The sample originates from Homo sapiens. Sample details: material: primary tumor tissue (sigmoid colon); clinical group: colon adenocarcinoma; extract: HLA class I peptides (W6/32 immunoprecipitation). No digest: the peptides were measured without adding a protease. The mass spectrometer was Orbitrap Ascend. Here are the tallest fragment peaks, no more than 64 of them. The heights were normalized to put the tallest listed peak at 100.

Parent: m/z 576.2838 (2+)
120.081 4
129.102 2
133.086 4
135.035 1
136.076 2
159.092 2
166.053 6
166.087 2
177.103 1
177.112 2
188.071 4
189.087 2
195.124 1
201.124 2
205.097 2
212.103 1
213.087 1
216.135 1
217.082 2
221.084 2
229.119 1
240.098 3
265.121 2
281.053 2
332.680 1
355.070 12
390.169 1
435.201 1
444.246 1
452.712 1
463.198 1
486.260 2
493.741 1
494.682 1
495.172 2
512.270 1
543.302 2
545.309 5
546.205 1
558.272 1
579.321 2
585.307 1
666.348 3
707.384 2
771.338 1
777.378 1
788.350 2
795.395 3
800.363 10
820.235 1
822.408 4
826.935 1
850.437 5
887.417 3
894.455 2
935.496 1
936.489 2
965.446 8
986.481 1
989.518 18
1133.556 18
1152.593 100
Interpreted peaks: 120.081 = Imm-F | 166.087 = y1 | 205.097 = y2-H2O | 240.098 = b2-H2O | 493.741 = b9++ | 579.321 = y5 | 666.348 = y6 | 777.378 = y7-H2O | 795.395 = y7 | 894.455 = y8 | 986.481 = b9
Leading candidate: QEVESKIDGF - 0.90
Mods: none
Chemical formula: C50H78N12O19
Theoretical neutral mass: 1150.5506 Da
Share of listed intensity explained: 9%
Cleavages seen: 5 of 9
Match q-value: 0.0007
Source protein: Sorting nexin-18 (SNX18, Q96RF0)
Location: 422-431
Species: Homo sapiens
Measured neutral mass: 1150.553 Da
Order not fixed by the main ion series: Q1-E2, K6-G9